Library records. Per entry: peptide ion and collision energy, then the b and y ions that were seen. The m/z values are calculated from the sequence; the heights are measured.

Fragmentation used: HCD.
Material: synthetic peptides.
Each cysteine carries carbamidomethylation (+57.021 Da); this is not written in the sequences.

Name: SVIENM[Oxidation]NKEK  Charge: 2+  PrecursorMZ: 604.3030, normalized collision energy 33
<peaks>
147.11 [29] "y1"
187.11 [100] "b2"
276.16 [8] "y2"
300.19 [19] "b3"
390.19 [15] "y6++"
404.25 [11] "y3"
454.71 [16] "y7++"
511.25 [62] "y8++"
518.29 [20] "y4"
560.79 [8] "y9++"
665.33 [17] "y5"
779.37 [57] "y6"
908.41 [94] "y7"
1021.50 [81] "y8"
1061.49 [5] "b9"
</peaks>

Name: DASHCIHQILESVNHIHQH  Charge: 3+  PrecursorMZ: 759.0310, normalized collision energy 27
<peaks>
156.08 [100] "y1"
187.07 [5] "b2"
284.14 [8] "y2"
411.16 [11] "b4"
411.17 [11] "b7++"
421.19 [15] "y3"
475.20 [38] "b8++"
486.24 [12] "y8++"
531.74 [27] "b9++"
534.28 [9] "y4"
588.28 [20] "b10++"
652.81 [20] "b11++"
696.32 [9] "b12++"
727.88 [10] "y12++"
796.41 [13] "y13++"
802.88 [13] "b14++"
871.41 [15] "b15++"
927.95 [11] "b16++"
932.97 [21] "y15++"
971.48 [14] "y8"
996.48 [12] "b17++"
1060.51 [29] "b18++"
</peaks>

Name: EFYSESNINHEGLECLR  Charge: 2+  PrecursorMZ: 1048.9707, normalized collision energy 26
<peaks>
175.12 [14] "y1"
277.12 [12] "b2"
448.23 [24] "y3"
721.35 [27] "y12++"
747.38 [80] "y6"
785.87 [17] "y13++"
829.38 [49] "y14++"
876.42 [59] "y7"
910.92 [65] "y15++"
1013.48 [65] "y8"
1127.53 [100] "y9"
1240.61 [14] "y10"
1350.56 [28] "b11"
1354.65 [18] "y11"
</peaks>

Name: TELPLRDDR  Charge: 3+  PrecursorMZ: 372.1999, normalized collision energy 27
<peaks>
175.12 [18] "y1"
231.10 [24] "b2"
281.14 [1] "y4++"
290.15 [35] "y2"
337.68 [2] "y5++"
386.21 [59] "y6++"
405.17 [2] "y3"
442.75 [100] "y7++"
507.27 [46] "y8++"
771.41 [1] "y6"
</peaks>

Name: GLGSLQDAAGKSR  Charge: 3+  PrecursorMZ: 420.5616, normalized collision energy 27
<peaks>
171.11 [14] "b2"
175.12 [1] "y1"
224.14 [1] "y4++"
228.13 [2] "b3"
259.66 [1] "y5++"
262.15 [4] "y2"
295.17 [3] "y6++"
315.17 [1] "b4"
352.69 [2] "y7++"
390.25 [2] "y3"
416.72 [14] "y8++"
447.27 [12] "y4"
473.26 [17] "y9++"
499.77 [1] "b11++"
516.78 [12] "y10++"
518.30 [13] "y5"
545.29 [100] "y11++"
589.34 [13] "y6"
704.37 [25] "y7"
832.43 [13] "y8"
945.51 [1] "y9"
</peaks>

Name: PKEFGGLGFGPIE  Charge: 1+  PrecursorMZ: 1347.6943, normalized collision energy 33
<peaks>
226.15 [80] "b2"
261.14 [9] "y2"
355.20 [39] "b3"
358.20 [59] "y3"
415.22 [60] "y4"
502.27 [16] "b4"
559.29 [25] "b5"
562.29 [14] "y5"
616.31 [39] "b6"
619.31 [13] "y6"
729.39 [98] "b7"
732.39 [10] "y7"
786.41 [72] "b8"
789.41 [6] "y8"
846.44 [13] "y9"
933.48 [100] "b9"
990.50 [66] "b10"
993.50 [3] "y10"
1087.56 [12] "b11"
1200.64 [28] "b12"
1250.64 [6] "y12"
</peaks>

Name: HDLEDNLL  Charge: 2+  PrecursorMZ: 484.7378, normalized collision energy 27
<peaks>
132.10 [23] "y1"
245.19 [7] "y2"
248.11 [2] "b4++"
253.09 [4] "b2"
305.63 [2] "b5++"
362.65 [2] "b6++"
366.18 [7] "b3"
419.19 [2] "b7++"
495.22 [16] "b4"
610.25 [16] "b5"
724.29 [100] "b6"
837.37 [30] "b7"
</peaks>

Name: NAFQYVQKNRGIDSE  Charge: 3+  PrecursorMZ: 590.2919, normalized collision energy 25
<peaks>
148.06 [31] "y1"
186.09 [26] "b2"
235.09 [10] "y2"
333.16 [13] "b3"
350.12 [2] "y3"
459.74 [2] "y8++"
523.76 [3] "y9++"
573.30 [11] "y10++"
624.28 [2] "b5"
654.83 [28] "y11++"
718.86 [48] "y12++"
767.89 [12] "b13++"
790.37 [2] "y7"
792.39 [100] "y13++"
811.41 [8] "b14++"
827.91 [24] "y14++"
918.46 [3] "y8"
1046.52 [2] "y9"
</peaks>

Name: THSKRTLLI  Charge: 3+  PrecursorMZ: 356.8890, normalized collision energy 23
<peaks>
132.10 [33] "y1"
239.11 [21] "b2"
245.19 [3] "y2"
305.67 [1] "b5++"
326.15 [2] "b3"
356.20 [1] "b6++"
412.74 [23] "b7++"
415.78 [6] "y7++"
469.28 [100] "b8++"
484.31 [6] "y8++"
711.39 [1] "b6"
824.47 [2] "b7"
</peaks>

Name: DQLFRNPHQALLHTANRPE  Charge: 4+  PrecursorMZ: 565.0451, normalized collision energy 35
<peaks>
148.06 [30] "y1"
244.09 [50] "b2"
245.11 [16] "y2"
344.17 [4] "y6++"
357.18 [7] "b3"
387.70 [4] "b6++"
412.70 [24] "y7++"
462.91 [4] "y12+++"
469.25 [6] "y8++"
495.26 [10] "y13+++"
504.75 [16] "b8++"
515.26 [30] "y4"
525.79 [5] "y9++"
561.31 [26] "y10++"
568.78 [37] "b9++"
585.31 [9] "y15+++"
586.29 [59] "y5"
604.30 [75] "b10++"
625.34 [13] "y11++"
634.33 [23] "y16+++"
660.35 [13] "b5"
660.84 [51] "b11++"
672.03 [31] "y17+++"
687.34 [100] "y6"
693.87 [8] "y12++"
717.39 [19] "b12++"
742.39 [6] "y13++"
774.39 [34] "b6"
824.40 [29] "y7"
937.48 [9] "y8"
1008.50 [4] "b8"
1050.57 [4] "y9"
1121.61 [7] "y10"
</peaks>

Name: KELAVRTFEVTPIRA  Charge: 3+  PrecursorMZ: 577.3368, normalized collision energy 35
<peaks>
228.65 [5] "y4++"
246.16 [3] "y2"
258.14 [7] "b2"
279.17 [1] "y5++"
349.22 [1] "b6++"
359.24 [2] "y3"
371.23 [3] "b3"
399.75 [1] "b7++"
442.27 [2] "b4"
456.29 [23] "y4"
473.28 [1] "b8++"
537.80 [4] "b9++"
541.33 [2] "b5"
557.34 [13] "y5"
587.33 [3] "b10++"
595.34 [4] "y10++"
637.86 [1] "b11++"
644.87 [17] "y11++"
656.41 [12] "y6"
680.39 [37] "y12++"
686.39 [1] "b12++"
697.44 [1] "b6"
736.93 [97] "y13++"
742.93 [1] "b13++"
785.45 [6] "y7"
801.45 [100] "y14++"
932.52 [4] "y8"
945.55 [1] "b8"
1033.57 [6] "y9"
1074.59 [2] "b9"
1173.66 [1] "b10"
</peaks>